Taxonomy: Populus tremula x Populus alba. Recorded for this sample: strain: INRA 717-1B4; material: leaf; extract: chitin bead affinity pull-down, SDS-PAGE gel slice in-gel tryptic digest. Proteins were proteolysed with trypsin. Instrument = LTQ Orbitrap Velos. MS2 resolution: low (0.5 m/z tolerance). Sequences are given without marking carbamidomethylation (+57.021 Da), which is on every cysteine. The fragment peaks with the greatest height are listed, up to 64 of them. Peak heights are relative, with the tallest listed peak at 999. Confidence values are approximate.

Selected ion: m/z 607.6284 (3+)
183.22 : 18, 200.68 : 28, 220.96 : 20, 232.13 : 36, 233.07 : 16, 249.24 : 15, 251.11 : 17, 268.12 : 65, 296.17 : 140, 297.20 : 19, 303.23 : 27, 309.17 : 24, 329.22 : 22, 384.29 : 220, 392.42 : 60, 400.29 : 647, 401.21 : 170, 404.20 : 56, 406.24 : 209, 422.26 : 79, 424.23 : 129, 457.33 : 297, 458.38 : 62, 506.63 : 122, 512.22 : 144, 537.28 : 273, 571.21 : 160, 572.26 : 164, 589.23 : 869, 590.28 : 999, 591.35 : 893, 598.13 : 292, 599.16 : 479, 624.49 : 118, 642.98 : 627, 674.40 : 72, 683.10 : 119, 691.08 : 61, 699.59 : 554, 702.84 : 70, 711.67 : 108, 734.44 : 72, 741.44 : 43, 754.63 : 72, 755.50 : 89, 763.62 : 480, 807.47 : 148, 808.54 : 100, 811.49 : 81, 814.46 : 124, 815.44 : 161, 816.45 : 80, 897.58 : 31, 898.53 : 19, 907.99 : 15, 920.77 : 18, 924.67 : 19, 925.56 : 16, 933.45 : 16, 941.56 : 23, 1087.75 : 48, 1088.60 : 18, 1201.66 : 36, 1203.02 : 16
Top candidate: (fo)-GPLQLSWNYNYGPAGR (about even); else (fo)-GPIQLSWNYNYGPAGR (about even)
The sequence fits with Ile and with Leu.
Measured neutral mass: 1819.863 Da
Peak annotations (first sequence):
mz,ion
232.13,y2
303.23,y3
400.29,y4
200.68,y4(2+)
457.33,y5
734.44,y7
897.58,y8
506.63,y9(2+)
599.16,y10(2+)
642.98,y11(2+)
699.59,y12(2+)
763.62,y13(2+)
296.17,b3
424.23,b4
537.28,b5
624.49,b6
1087.75,b9
1201.66,b10
683.10,b11(2+)
711.67,b12(2+)
406.24,b4-H2O
268.12,a3
401.21,y4 isotope
458.38,y5 isotope
898.53,y8 isotope
1088.60,b9 isotope